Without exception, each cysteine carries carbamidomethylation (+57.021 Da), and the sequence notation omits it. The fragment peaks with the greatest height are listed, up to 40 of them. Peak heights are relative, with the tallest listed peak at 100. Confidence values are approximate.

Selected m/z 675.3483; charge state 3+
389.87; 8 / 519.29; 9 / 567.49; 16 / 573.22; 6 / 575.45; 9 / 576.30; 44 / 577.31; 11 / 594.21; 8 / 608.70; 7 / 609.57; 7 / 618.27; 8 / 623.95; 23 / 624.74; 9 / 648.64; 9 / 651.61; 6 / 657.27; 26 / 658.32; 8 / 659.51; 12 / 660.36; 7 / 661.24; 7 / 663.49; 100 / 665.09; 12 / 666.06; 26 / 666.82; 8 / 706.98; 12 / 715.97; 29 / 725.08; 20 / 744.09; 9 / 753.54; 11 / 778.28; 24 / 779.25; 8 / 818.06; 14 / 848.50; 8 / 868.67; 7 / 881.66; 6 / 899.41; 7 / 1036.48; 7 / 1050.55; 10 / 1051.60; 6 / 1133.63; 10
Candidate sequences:
1) IIDPHTVEVELTTGETNR, probability 99%
Modified residues: none
Chemical formula: C86H142N24O32
Precursor error: +0.4 ppm
Intensity explained: 40%
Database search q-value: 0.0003
Protein's organism: Ceratopteris richardii
Peak assignments: 389.87 = y7++; 519.29 = y4; 567.49 = b10++; 576.30 = y5 or b5; 623.95 = b11++; 715.97 = b13-H2O++ or y13-H2O++; 725.08 = b13++ or y13++; 753.54 = b14++; 778.28 = y7; 779.25 = y7 isotope; 818.06 = b15++; 868.67 = b16++; 899.41 = y16++; 1133.63 = b10

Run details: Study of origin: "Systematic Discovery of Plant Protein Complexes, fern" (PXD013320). Sample species: Ceratopteris richardii. Recorded for this sample: run type: fraction series; material: frond extract; extract: native extract, size exclusion chromatography. Proteins were cut into peptides with trypsin. Run on Orbitrap Fusion. Expect fragment mass errors of up to 0.5 m/z.